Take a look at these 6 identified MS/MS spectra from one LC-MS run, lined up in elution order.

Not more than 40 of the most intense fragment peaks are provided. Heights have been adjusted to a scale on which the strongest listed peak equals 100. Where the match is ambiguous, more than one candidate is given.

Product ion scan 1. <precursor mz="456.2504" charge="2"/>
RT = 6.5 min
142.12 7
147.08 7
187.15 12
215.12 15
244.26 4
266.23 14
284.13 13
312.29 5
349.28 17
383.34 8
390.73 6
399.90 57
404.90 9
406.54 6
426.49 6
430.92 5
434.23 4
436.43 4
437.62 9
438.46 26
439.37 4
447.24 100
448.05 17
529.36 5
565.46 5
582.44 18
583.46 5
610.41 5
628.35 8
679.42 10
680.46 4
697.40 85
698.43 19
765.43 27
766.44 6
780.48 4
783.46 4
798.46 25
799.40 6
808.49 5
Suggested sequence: ITDQAVHK, 99%
Modifications: none | Calculated mass: 910.4872 Da | Precursor mass error: -1.1 ppm | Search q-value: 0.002
Fragment assignments:
142.12 7 [none]
147.08 7 [y1]
187.15 12 [a2]
215.12 15 [b2]
244.26 4 [none]
266.23 14 [y2-H2O]
284.13 13 [y2]
312.29 5 [b3-H2O]
349.28 17 [y6++]
383.34 8 [y3]
390.73 6 [none]
399.90 57 [y7++]
404.90 9 [none]
406.54 6 [none]
426.49 6 [none]
430.92 5 [none]
434.23 4 [none]
436.43 4 [none]
437.62 9 [none]
438.46 26 [none]
439.37 4 [none]
447.24 100 [parent-H2O++]
448.05 17 [none]
529.36 5 [b5]
565.46 5 [y5-NH3]
582.44 18 [y5]
583.46 5 [y5 isotope]
610.41 5 [b6-H2O]
628.35 8 [b6]
679.42 10 [y6-H2O]
680.46 4 [none]
697.40 85 [y6]
698.43 19 [y6 isotope]
765.43 27 [b7]
766.44 6 [b7 isotope]
780.48 4 [y7-H2O]
783.46 4 [none]
798.46 25 [y7]
799.40 6 [y7 isotope]
808.49 5 [none]

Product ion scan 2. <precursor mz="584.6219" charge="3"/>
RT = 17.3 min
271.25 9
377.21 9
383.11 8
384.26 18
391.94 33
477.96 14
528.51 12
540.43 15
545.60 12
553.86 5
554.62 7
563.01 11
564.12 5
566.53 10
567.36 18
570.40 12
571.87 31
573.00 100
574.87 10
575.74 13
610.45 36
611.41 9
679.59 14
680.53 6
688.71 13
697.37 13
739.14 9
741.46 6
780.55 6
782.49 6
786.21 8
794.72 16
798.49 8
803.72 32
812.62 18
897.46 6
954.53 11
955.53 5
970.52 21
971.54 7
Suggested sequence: NRLPESTGDNKYTEK, 99%
Modifications: none | Calculated mass: 1750.8486 Da | Precursor mass error: -2.7 ppm | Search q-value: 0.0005
Fragment assignments:
271.25 9 [b2]
377.21 9 [y3]
383.11 8 [none]
384.26 18 [b3]
391.94 33 [y6++]
477.96 14 [y8++]
528.51 12 [y9++]
540.43 15 [y4]
545.60 12 [none]
553.86 5 [none]
554.62 7 [none]
563.01 11 [y10-H2O++]
564.12 5 [none]
566.53 10 [none]
567.36 18 [none]
570.40 12 [none]
571.87 31 [y10++]
573.00 100 [none]
574.87 10 [none]
575.74 13 [none]
610.45 36 [b5]
611.41 9 [b5 isotope]
679.59 14 [b12-H2O++]
680.53 6 [none]
688.71 13 [b12++]
697.37 13 [b6]
739.14 9 [b13++]
741.46 6 [y13++]
780.55 6 [none]
782.49 6 [y6]
786.21 8 [none]
794.72 16 [none]
798.49 8 [b7]
803.72 32 [b14++]
812.62 18 [none]
897.46 6 [y7]
954.53 11 [y8]
955.53 5 [y8 isotope]
970.52 21 [b9]
971.54 7 [b9 isotope]

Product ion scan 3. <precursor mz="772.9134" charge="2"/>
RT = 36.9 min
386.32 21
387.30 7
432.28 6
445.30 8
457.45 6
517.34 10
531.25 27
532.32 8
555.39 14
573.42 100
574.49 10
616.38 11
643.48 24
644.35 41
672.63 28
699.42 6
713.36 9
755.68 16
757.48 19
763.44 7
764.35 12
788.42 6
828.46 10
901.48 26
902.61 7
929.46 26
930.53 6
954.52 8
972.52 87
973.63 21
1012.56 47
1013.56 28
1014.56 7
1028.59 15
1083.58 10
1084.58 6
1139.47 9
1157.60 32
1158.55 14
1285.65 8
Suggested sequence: MQKEVTALAPPTMK, 99%
Modifications: none | Calculated mass: 1543.8102 Da | Precursor mass error: +1.3 ppm | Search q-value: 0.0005
Fragment assignments:
386.32 21 [none]
387.30 7 [none]
432.28 6 [none]
445.30 8 [none]
457.45 6 [none]
517.34 10 [b4]
531.25 27 [none]
532.32 8 [none]
555.39 14 [y5-H2O]
573.42 100 [y5]
574.49 10 [y5 isotope]
616.38 11 [b5]
643.48 24 [y12++]
644.35 41 [y6]
672.63 28 [none]
699.42 6 [b6-H2O]
713.36 9 [none]
755.68 16 [none]
757.48 19 [y7]
763.44 7 [none]
764.35 12 [none]
788.42 6 [b7]
828.46 10 [y8]
901.48 26 [b8]
902.61 7 [b8 isotope]
929.46 26 [y9]
930.53 6 [y9 isotope]
954.52 8 [b9-H2O]
972.52 87 [b9]
973.63 21 [b9 isotope]
1012.56 47 [none]
1013.56 28 [none]
1014.56 7 [none]
1028.59 15 [y10]
1083.58 10 [none]
1084.58 6 [none]
1139.47 9 [none]
1157.60 32 [y11]
1158.55 14 [y11 isotope]
1285.65 8 [y12]

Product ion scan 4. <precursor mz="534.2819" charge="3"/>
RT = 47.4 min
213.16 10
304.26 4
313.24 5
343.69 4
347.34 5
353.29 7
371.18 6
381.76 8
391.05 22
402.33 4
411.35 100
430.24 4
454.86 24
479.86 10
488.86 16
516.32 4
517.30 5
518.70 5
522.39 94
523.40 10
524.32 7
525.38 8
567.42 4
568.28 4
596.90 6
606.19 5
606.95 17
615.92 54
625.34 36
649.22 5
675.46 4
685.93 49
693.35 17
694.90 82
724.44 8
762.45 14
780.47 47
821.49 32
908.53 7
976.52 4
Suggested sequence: VLSAPPGASPVSFSER, 99%
Modifications: none | Calculated mass: 1599.8257 Da | Precursor mass error: -1.1 ppm | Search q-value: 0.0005
Fragment assignments:
213.16 10 [b2]
304.26 4 [y2]
313.24 5 [y5++]
343.69 4 [none]
347.34 5 [b8++]
353.29 7 [b4-H2O]
371.18 6 [b4]
381.76 8 [b9-H2O++]
391.05 22 [b9++]
402.33 4 [none]
411.35 100 [y7++]
430.24 4 [b10-H2O++]
454.86 24 [y8++]
479.86 10 [b11-H2O++]
488.86 16 [b11++]
516.32 4 [none]
517.30 5 [none]
518.70 5 [y10++]
522.39 94 [none]
523.40 10 [none]
524.32 7 [none]
525.38 8 [none]
567.42 4 [y11++]
568.28 4 [none]
596.90 6 [b13-H2O++]
606.19 5 [none]
606.95 17 [y12-H2O++]
615.92 54 [y12++]
625.34 36 [y5]
649.22 5 [none]
675.46 4 [b8-H2O]
685.93 49 [y14-H2O++]
693.35 17 [b8]
694.90 82 [y14++]
724.44 8 [y6]
762.45 14 [b9-H2O]
780.47 47 [b9]
821.49 32 [y7]
908.53 7 [y8]
976.52 4 [b11]

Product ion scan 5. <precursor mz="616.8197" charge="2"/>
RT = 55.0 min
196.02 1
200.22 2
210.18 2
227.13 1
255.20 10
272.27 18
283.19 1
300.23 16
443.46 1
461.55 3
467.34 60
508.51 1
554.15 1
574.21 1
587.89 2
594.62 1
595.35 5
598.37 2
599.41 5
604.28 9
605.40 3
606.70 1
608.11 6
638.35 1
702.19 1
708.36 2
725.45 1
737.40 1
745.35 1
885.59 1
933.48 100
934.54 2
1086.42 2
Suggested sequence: WIPQLSTMEK, 99%
Modifications: none | Calculated mass: 1231.6271 Da | Precursor mass error: -1.8 ppm | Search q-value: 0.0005
Fragment assignments:
196.02 1 [none]
200.22 2 [none]
210.18 2 [none]
227.13 1 [none]
255.20 10 [none]
272.27 18 [a2]
283.19 1 [none]
300.23 16 [b2]
443.46 1 [none]
461.55 3 [none]
467.34 60 [y8++]
508.51 1 [none]
554.15 1 [none]
574.21 1 [none]
587.89 2 [none]
594.62 1 [none]
595.35 5 [y5]
598.37 2 [none]
599.41 5 [none]
604.28 9 [none]
605.40 3 [none]
606.70 1 [none]
608.11 6 [parent-H2O++]
638.35 1 [b5]
702.19 1 [none]
708.36 2 [none]
725.45 1 [b6]
737.40 1 [none]
745.35 1 [none]
885.59 1 [none]
933.48 100 [y8]
934.54 2 [y8 isotope]
1086.42 2 [none]

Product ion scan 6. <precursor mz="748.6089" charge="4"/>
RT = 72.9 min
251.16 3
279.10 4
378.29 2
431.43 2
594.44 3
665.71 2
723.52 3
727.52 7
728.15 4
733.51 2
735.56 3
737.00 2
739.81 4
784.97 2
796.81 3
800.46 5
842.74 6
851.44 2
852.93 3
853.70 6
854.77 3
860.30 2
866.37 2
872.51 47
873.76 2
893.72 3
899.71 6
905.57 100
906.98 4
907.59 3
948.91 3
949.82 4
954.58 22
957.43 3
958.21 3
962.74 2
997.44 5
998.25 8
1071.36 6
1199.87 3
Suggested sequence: MFVGGLRDTTTEDDVREAFQEYGNIK, 99%
Modifications: none | Calculated mass: 2990.4080 Da | Precursor mass error: -0.5 ppm | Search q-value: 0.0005
Fragment assignments:
251.16 3 [a2]
279.10 4 [b2]
378.29 2 [b3]
431.43 2 [y4]
594.44 3 [y5]
665.71 2 [none]
723.52 3 [y6]
727.52 7 [y12++]
728.15 4 [none]
733.51 2 [none]
735.56 3 [none]
737.00 2 [none]
739.81 4 [none]
784.97 2 [y13++]
796.81 3 [none]
800.46 5 [none]
842.74 6 [y14++]
851.44 2 [y7]
852.93 3 [none]
853.70 6 [none]
854.77 3 [none]
860.30 2 [none]
866.37 2 [none]
872.51 47 [y23+++]
873.76 2 [none]
893.72 3 [none]
899.71 6 [none]
905.57 100 [y24+++]
906.98 4 [y15++]
907.59 3 [none]
948.91 3 [none]
949.82 4 [none]
954.58 22 [y25+++]
957.43 3 [y16++]
958.21 3 [none]
962.74 2 [none]
997.44 5 [b18++]
998.25 8 [none]
1071.36 6 [none]
1199.87 3 [b21++]

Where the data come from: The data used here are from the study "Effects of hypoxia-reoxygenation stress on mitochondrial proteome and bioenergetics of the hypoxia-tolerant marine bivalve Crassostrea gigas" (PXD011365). Sample species: Magallana gigas. Sample details: material: gill mitochondria. Proteolytic enzyme: trypsin. Fragmented using CID. Fragment masses are of low resolution, good to about 0.5 m/z.